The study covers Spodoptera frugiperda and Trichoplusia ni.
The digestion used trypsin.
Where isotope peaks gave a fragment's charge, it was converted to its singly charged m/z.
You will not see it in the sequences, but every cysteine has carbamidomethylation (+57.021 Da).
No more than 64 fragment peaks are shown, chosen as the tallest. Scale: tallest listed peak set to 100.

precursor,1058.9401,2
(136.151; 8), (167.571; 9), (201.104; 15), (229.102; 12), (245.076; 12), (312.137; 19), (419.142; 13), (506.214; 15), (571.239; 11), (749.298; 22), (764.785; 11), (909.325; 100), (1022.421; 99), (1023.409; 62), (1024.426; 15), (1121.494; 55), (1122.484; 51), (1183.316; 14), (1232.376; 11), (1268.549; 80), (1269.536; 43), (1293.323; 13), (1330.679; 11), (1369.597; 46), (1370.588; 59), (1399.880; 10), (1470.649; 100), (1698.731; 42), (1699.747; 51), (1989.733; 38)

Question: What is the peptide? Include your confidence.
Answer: SSDEPMTTFVLCNECGNR
Reliability: 0.99
Competing matches: none in contention

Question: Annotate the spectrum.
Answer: 1470.65 [y12], 909.33 [y7], 1022.42 [y8], 1268.55 [y10], 1121.49 [y9], 1699.75 [y14 isotope], 1369.60 [y11], 1698.73 [y14], 749.30 [y6], 201.10 [internal PM-CO], 506.21 [y4], 419.14 [b4], 229.10 [internal PM], 245.08 [internal DE]

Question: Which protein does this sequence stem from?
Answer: Transcription elongation factor (LOC118273714, A0A2H1WPL0, Spodoptera frugiperda), residues 270 to 287; the same sequence is also encoded elsewhere (other genes: 1).

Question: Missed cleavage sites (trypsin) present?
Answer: No.

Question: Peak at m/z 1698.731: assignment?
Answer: Peak at m/z 1698.731, assigned y14: the last 14 residues (PMTTFVLCNECGNR), charge 1+.